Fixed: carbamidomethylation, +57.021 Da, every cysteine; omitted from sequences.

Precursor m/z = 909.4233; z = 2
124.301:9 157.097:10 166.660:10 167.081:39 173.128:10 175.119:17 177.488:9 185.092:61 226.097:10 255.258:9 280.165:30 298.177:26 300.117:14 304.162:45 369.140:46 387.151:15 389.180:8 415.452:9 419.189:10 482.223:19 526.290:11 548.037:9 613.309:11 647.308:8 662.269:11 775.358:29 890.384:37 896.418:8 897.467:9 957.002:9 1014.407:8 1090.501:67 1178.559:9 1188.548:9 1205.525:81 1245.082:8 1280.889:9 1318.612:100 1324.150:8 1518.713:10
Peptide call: SDPSILDSLDLNEDER (secure)
Mods: none; Intensity explained: 79%; Backbone bonds with an ion: 11 of 15; From protein: Eukaryotic translation initiation factor 2 subunit 1 (EIF2S1, P05198); Order taken from the database: S1-P3, S8-L9, N12-E13
Peak identities: int PS-28 157.097; int PS-18 167.081; y1 175.119; int PS 185.092; int PSI-18 280.165; int PSI 298.177; b3 300.117; y2 304.162; b4-18 369.140; b4 387.151; y3 419.189; b5-18 482.223; int PSILD 526.290; y5 662.269; y6 775.358; y7 890.384; y9 1090.501; y10 1205.525; y11 1318.612; y13 1518.713

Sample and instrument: Taxonomy: Homo sapiens. The sample: clinical group: histologically normal; time: adult; material: liver; extract: basic reversed-phase peptide fractionation; method: basic reversed-phase fractionation, LTQ Orbitrap Velos; fraction: 24. The method of fragmentation was HCD.